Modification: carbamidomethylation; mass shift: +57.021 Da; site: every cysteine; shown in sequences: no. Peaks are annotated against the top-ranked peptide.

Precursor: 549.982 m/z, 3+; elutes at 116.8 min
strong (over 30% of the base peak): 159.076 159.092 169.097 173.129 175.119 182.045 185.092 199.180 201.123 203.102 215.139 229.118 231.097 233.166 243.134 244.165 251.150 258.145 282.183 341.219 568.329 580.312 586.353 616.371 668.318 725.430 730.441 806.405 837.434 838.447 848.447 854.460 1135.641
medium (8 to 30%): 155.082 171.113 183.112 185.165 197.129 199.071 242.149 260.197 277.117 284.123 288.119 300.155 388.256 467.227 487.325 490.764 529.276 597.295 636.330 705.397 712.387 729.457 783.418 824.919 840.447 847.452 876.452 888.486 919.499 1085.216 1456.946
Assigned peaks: 173.129 [a2], 183.112 [b2-18], 201.123 [b2], 244.165 [y4(2+)], 258.145 [y2-17], 341.219 [VIQ internal], 388.256 [y3], 467.227 [b4], 487.325 [y4], 580.312 [b5], 616.371 [y5], 729.457 [y6], 806.405 [b7], 919.499 [b8]
Proposed peptides: {"VTEHIPEIIEVIQK": 0.99}
Mods: none
Calculated mass: 1646.9243 Da
Share of listed intensity explained: 25%
Bond coverage: 8 of 13
Protein match: Cysteine--tRNA ligase (cysS, O67163)
Location: 115-128
Species: Aquifex aeolicus

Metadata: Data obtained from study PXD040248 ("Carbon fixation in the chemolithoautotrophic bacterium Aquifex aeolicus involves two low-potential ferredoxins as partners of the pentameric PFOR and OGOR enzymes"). The material is from Aquifex aeolicus. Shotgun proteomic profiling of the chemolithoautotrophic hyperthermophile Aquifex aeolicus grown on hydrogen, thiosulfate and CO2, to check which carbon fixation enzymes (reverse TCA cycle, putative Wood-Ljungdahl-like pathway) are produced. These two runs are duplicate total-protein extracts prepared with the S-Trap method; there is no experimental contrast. Conditions of this sample: strain: VF5; material: cells; medium: SME mineral medium with thiosulfate under H2/CO2; time: late exponential phase; extract: total protein extract (5% SDS), S-Trap digestion. The peptides result from digestion with trypsin. Fragmentation by HCD; spectra measured on Q Exactive.